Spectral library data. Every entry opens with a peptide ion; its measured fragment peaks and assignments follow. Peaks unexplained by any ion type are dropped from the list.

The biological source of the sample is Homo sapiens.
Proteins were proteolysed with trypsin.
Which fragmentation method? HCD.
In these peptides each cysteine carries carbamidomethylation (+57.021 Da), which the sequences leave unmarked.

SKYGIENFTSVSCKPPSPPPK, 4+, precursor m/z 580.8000
102.055 12 imm E
120.081 91 imm F
129.102 100 y1-H2O
130.086 11 y1-NH3
136.076 66 imm Y
147.113 24 y1
171.112 20 y3 2+
216.134 15 b2
244.165 11 y2
341.218 20 y3
438.272 33 y4
504.276 7 y9 2+
547.786 25 y10 2+
597.322 13 y11 2+
640.838 23 y12 2+
691.361 19 y13 2+
719.408 63 y7
792.386 14 b7
1094.560 14 y10
Confidence: 90%